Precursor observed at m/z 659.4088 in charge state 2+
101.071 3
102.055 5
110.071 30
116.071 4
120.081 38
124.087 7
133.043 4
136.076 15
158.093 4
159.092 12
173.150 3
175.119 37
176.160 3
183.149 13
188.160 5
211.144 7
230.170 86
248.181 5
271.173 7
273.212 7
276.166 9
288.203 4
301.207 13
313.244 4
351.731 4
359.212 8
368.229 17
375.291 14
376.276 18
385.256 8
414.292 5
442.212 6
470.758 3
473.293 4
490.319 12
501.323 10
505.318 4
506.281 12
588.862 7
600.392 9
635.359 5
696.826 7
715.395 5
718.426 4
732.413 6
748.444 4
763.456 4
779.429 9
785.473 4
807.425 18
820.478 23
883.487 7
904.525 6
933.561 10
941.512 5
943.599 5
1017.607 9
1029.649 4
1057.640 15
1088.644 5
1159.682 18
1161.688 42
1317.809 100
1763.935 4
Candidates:
1. [TMT6plex]-ALSVYGLPIR (0.99)
PTMs: a TMT 6/10/11-plex tag on the N-terminus
Chemical formula: C59[13C]4H105N14[15N]O15
Theoretical neutral mass: 1316.8019 Da
Precursor mass error: +0.9 ppm
Intensity explained: 48%
Cleavages seen: 9 of 9
Protein: Ribosomal oxygenase 1 (RIOX1, Q9H6W3)
Protein positions: 520-529
Organism: Homo sapiens
Residues the ladder does not order: none
Fragment assignments: 136.076 (Imm-Y) | 158.093 (y1-NH3) | 175.119 (y1) | 230.170 (intact tag) | 271.173 (y2-NH3) | 273.212 (a1) | 288.203 (y2) | 301.207 (b1) | 368.229 (y3-NH3) | 385.256 (y3) | 414.292 (b2) | 501.323 (b3) | 600.392 (b4) | 718.426 (y6) | 763.456 (b5) | 820.478 (b6) | 904.525 (y8) | 933.561 (b7) | 1017.607 (y9) | 1317.809 (prec)

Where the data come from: Taxonomy: Homo sapiens. Sample conditions: material: esophageal biopsy; multiplexed: Barrett's esophagus, paired adjacent normal and non-Barrett's control biopsies. The digest was prepared with trypsin. Mass spectrometer: Q Exactive HF-X. Processing: isotope clusters collapsed and converted to charge 1; other peaks left as measured.